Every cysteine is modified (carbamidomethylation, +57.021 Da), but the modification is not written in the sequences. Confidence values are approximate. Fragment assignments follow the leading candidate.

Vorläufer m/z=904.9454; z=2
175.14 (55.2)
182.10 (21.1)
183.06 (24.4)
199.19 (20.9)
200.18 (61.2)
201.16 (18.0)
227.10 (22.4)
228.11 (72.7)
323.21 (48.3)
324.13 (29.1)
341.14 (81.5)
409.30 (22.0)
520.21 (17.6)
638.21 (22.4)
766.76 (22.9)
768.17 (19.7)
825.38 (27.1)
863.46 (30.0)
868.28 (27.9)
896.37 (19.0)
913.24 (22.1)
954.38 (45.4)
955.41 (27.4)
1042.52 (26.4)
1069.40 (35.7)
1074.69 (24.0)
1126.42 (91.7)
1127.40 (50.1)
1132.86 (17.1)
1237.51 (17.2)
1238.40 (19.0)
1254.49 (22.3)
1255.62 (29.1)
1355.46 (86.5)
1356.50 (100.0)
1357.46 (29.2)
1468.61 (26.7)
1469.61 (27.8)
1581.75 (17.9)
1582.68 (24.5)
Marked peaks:
y1 +R 175.14
y6 768.17
y7 +G 825.38
y8 +E 954.38
y9 +D 1069.40
y10 +G 1126.42
y11 +Q 1254.49
y12 +T 1355.46
y13 +I 1468.61
y14 +L 1581.75
b2 +QV 228.11
b3 +L 341.14
y11-NH3 1237.51
b3-H2O 323.21
a2 200.18
y8 M+1 955.41
y10 M+1 1127.40
y13 M+1 1469.61
Putative IDs:
1. QVLITQGDEGMSLFDR (high, 99%)
PTMs: none
Elemental formula: C77H125N21O27S
Monoisotopic mass: 1807.8774 Da
Intensity explained: 58%
Bond coverage: 10 of 15
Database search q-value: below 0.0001
Neutral mass: 1807.876 Da
Residues the ladder does not order: Q1-V2, M11-D15

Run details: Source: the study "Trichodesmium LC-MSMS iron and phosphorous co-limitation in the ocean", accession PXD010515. Sample from Trichodesmium erythraeum IMS101. Sample details: strain: IMS101. Protease: trypsin. Spectra from Orbitrap Fusion. Fragment tolerance: 0.5 m/z.